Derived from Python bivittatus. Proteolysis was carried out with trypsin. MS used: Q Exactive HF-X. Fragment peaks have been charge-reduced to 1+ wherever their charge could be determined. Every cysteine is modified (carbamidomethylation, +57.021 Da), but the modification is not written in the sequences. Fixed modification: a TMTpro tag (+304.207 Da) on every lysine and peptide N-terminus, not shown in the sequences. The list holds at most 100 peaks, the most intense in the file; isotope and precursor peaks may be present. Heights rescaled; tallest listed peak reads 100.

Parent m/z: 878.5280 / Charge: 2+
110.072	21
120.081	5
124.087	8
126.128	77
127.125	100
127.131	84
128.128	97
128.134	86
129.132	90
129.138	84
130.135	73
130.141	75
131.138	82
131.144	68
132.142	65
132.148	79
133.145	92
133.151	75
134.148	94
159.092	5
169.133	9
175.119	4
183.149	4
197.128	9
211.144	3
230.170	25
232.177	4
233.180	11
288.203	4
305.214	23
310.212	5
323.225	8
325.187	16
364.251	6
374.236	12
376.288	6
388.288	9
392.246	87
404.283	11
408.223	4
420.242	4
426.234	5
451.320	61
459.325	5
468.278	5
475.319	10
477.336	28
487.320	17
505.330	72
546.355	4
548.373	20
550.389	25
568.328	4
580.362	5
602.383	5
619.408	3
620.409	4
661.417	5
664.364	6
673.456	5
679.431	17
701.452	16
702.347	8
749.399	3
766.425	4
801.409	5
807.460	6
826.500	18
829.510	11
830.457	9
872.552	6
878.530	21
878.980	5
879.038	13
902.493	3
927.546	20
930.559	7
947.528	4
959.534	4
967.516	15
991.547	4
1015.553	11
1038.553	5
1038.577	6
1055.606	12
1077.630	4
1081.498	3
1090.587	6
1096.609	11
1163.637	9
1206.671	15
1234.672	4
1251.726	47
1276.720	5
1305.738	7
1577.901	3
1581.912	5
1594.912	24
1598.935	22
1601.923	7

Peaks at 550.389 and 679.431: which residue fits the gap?
Here the gap is 129.042, a match for glutamate (E) with its residue mass of 129.043.

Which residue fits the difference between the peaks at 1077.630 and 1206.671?
A difference of 129.041 is observed; it matches glutamate (E), residue mass 129.043.

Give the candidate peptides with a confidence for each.
- SIPVQTFEVK [99%]

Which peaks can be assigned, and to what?
immonium F = 120.081, tag reporter = 126.128, tag reporter = 127.125, tag reporter = 127.131, tag reporter = 128.128, tag reporter = 128.134, tag reporter = 129.132, tag reporter = 129.138, tag reporter = 130.135, tag reporter = 130.141, tag reporter = 131.138, tag reporter = 131.144, tag reporter = 132.142, tag reporter = 132.148, tag reporter = 133.145, tag reporter = 133.151, tag reporter = 134.148, internal PV-CO = 169.133, internal IP-CO = 183.149, internal PV = 197.128, internal IP = 211.144, cleaved tag = 305.214, internal IPV = 310.212, internal PVQ = 325.187, a1 = 364.251, b1 = 392.246, internal PVQT = 426.234, y1 = 451.320, a2 = 477.336, b2-H2O = 487.320, b2 = 505.330, y2 = 550.389, b3 = 602.383, y3-H2O = 661.417, a4 = 673.456, y3 = 679.431, b4 = 701.452, internal PVQTFE = 702.347, y4 = 826.500, b5 = 829.510, prec 2+ = 878.530, prec 2+ isotope = 879.038, y5 = 927.546, b6 = 930.559, y6-NH3 = 1038.577, y6 = 1055.606, b7 = 1077.630, b8 = 1206.671, y8 = 1251.726, b9 = 1305.738

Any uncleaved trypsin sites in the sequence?
No missed sites.

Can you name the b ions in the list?
b1, b2, b3, b4, b5, b6, b7, b8 and b9.

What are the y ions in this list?
y1, y2, y3, y4, y5, y6 and y8.

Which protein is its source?
phosphatidylinositol-3,4,5-trisphosphate 5-phosphatase (INPPL1, A0A9F5IS03), residues 256 to 265.